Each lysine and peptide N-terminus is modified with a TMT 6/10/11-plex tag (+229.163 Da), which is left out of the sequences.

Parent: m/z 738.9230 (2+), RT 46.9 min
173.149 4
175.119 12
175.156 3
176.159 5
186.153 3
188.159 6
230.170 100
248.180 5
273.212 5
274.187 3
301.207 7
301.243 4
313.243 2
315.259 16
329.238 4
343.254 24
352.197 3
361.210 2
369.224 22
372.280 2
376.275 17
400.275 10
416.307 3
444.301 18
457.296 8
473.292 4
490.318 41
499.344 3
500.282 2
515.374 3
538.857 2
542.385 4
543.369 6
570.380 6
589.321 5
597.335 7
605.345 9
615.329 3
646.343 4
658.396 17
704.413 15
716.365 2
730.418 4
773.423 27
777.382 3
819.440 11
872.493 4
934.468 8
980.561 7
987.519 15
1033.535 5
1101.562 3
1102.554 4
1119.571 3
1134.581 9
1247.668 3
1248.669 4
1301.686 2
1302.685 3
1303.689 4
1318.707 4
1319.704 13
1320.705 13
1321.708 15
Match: LTVDDVDNK - confident, 99%
Precursor error: +5.2 ppm
Bonds covered: 8 of 8
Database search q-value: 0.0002
Annotation: y1 376.275; y2 490.318; y3 605.345; y4 704.413; y5 819.440; y6 934.468; y7 1033.535; y8 1134.581; b1 343.254; b2 444.301; b3 543.369; b4 658.396; b5 773.423; b6 872.493; b7 987.519; b8 1101.562; y2-NH3 473.292; a1 315.259; a2 416.307; a3 515.374; intact tag 230.170

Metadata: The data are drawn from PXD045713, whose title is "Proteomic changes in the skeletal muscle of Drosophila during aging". Origin (species): Drosophila melanogaster. Recorded for this sample: run type: fraction series; strain: w1118; material: thorax (skeletal muscle), male; mixed conditions: age 1 week and 8 weeks; fraction: 11. Digestion enzyme: trypsin. Note that the data were acquired on Orbitrap Fusion with HCD fragmentation.